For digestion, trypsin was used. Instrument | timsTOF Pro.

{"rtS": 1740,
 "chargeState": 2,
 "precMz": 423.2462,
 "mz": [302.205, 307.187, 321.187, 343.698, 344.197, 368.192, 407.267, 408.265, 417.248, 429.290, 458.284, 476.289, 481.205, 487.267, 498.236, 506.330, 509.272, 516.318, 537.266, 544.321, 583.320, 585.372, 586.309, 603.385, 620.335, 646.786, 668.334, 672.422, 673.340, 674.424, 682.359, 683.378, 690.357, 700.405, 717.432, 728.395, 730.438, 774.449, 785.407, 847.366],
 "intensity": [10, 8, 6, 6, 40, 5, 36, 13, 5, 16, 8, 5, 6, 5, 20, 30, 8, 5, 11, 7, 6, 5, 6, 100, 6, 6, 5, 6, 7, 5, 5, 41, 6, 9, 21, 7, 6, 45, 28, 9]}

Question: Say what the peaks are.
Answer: y(5) at 603.385; y(7) at 774.449; PVF internal at 344.197; y(3) at 407.267; y(4) at 506.330; y(6) at 717.432; y(6)-NH3 at 700.405; b(6) at 586.309; GNPV internal at 368.192; b(7)-NH3 at 682.359

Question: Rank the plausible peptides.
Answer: AGNPVFLK - very high

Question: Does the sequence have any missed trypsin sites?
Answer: The peptide contains none.